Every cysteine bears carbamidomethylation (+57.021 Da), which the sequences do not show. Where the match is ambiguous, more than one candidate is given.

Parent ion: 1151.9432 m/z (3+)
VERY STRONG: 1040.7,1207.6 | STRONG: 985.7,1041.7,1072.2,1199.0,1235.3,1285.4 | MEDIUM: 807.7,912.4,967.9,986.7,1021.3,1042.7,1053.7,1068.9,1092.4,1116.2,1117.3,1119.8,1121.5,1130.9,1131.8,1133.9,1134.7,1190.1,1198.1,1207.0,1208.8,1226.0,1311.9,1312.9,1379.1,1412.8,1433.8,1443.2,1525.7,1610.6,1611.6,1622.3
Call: VLKEVESVTPEHCIFASN(+0.98)TSALPINQIAAVSK - 60%
Measured neutral mass: 3452.808 Da
Peaks accounted for: 1040.7 -> y10+; 1311.9 -> y13+; 1412.8 -> y14+; 1053.7 -> y20++; 1235.3 -> y23++; 1379.1 -> y26++; 1443.2 -> y27++; 985.7 -> b9+; 1072.2 -> b19++; 1207.6 -> b22++; 1433.8 -> b26++; 1207.0 -> y12-H2O+; 1199.0 -> b22-H2O++; 986.7 -> b9+ 13C; 1041.7 -> y10+ 13C

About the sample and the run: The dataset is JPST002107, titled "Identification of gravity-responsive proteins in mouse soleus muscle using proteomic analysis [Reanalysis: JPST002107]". Species sampled: Mus musculus. Proteins were digested with trypsin. Measured on LTQ Orbitrap Elite (CID). Fragments were measured at unit resolution, so match them within 0.5 m/z.